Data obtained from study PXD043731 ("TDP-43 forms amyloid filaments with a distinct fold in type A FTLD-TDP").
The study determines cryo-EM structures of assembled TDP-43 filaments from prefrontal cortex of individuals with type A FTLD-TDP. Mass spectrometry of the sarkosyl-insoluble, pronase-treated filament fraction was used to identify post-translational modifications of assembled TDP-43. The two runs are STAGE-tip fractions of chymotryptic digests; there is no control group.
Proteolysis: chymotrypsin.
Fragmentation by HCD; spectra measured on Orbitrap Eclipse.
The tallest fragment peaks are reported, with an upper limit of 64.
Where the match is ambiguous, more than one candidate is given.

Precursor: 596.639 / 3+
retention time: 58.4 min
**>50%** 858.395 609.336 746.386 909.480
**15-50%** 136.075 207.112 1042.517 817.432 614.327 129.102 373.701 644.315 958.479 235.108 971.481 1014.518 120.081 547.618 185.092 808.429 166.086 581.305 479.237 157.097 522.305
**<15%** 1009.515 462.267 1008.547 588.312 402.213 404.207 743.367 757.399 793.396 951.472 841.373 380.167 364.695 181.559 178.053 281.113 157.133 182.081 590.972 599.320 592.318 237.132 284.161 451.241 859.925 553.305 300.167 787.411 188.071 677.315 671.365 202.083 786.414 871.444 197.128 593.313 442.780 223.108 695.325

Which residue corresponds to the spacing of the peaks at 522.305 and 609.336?
The interval measures 87.031 and matches serine (S), residue mass 87.032.

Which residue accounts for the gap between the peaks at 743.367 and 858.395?
Subtraction gives 115.028, which matches the residue mass of aspartate (D) (115.027).

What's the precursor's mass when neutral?
1786.895 Da, from (m/z − 1.00728) × 3.

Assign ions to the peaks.
166.09 y1+, 522.31 y4+, 609.34 y5+, 746.39 y6+, 373.70 y6++, 817.43 y7+, 614.33 b6+, 743.37 b7+, 858.40 b8+, 971.48 b9+, 1042.52 b10+, 677.32 b13++, 364.70 y6-H2O++, 841.37 b8-NH3+, 1014.52 a10+, 590.97 precursor-NH3+++, 120.08 immonium F

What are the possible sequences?
  RAIGTDEDLAHSSIRF	99%

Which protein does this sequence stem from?
Cysteine desulfurase (NFS1, Q9Y697), residues 393 to 408.

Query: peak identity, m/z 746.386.
The peak at m/z 746.386 is assigned to y6+, which represents the last 6 residues (HSSIRF), charge 1+.

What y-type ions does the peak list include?
y1, y4, y5, y6 and y7.

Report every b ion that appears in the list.
b6, b7, b8, b9, b10 and b13.